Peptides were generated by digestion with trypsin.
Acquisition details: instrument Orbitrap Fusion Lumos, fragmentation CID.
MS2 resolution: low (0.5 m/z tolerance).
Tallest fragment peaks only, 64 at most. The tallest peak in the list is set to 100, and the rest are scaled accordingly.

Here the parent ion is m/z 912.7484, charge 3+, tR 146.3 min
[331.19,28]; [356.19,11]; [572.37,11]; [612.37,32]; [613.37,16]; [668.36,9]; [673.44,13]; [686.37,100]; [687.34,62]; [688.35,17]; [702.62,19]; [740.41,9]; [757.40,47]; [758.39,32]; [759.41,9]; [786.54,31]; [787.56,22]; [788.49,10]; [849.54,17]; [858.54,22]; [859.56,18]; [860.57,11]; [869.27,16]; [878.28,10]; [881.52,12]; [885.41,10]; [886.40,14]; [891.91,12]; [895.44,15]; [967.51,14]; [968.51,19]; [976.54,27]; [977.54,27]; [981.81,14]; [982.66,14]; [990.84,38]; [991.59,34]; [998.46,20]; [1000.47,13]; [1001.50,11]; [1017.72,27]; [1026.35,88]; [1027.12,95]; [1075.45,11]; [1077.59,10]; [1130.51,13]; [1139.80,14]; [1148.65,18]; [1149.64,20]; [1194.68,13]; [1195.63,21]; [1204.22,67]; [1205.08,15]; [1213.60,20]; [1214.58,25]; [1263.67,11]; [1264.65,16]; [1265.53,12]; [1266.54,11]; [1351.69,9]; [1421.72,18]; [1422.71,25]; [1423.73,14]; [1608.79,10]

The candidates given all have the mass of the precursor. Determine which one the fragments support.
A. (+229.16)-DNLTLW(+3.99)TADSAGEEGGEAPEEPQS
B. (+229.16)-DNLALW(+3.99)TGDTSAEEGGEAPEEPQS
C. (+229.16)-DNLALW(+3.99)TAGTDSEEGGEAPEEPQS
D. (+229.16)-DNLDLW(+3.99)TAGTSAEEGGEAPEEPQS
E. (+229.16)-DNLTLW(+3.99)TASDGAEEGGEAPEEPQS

A
Ion matches (b and y): 13 for A, 6 for B, 6 for C, 8 for D and 11 for E.

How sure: fairly high, 90%
Assignments: y_6 at 686.37, b_18++ at 1026.35, y_7 at 757.40, b_17++ at 990.84, b_5 at 786.54, y_3 at 331.19, b_6 at 976.54, b_11 at 1421.72, b_8 at 1148.65, y_8 at 886.40, y_10 at 1000.47, b_21-H2O++ at 1194.68, b_4 at 673.44, b_3 at 572.37, b_9 at 1263.67, b_7 at 1077.59, y_6-H2O at 668.36